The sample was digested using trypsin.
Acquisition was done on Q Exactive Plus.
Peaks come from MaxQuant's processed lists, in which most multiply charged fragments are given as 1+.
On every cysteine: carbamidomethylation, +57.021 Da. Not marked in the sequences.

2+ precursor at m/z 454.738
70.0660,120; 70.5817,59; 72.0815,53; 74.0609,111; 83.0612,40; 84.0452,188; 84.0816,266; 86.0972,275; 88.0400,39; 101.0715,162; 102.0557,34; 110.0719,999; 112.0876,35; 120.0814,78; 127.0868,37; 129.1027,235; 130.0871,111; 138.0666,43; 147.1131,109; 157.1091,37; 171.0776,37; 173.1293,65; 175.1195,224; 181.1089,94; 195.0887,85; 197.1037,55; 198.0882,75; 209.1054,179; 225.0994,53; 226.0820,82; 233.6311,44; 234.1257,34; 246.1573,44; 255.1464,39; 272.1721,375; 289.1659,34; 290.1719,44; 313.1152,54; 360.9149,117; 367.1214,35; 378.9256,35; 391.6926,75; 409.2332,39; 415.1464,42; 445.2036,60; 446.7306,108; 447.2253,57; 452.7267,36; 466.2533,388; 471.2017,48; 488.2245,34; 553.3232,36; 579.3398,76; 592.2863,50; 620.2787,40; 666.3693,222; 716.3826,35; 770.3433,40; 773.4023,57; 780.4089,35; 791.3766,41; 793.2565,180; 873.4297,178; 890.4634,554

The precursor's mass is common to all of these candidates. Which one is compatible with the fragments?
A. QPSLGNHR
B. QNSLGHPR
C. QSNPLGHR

Chosen: B (QNSLGHPR).

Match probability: 99%
Ion assignments: 175.1195: y1 +R, 272.1721: y2 +P, 409.2332: y3 +H, 466.2533: y4 +G, 233.6311: y4^2, 579.3398: y5 +L, 290.1719: y5^2, 666.3693: y6 +S, 780.4089: y7 +N, 157.1091: y1-H2O, 255.1464: y2-NH3, 225.0994: b2-H2O, 226.0820: b2-NH3, 313.1152: b3-NH3, 620.2787: b6-NH3, 101.0715: a1, 195.0887: internal GH, 70.0660: immonium P, 84.0452: immonium Q-NH3, 86.0972: immonium L/I, 110.0719: immonium H, 112.0876: immonium R-NH3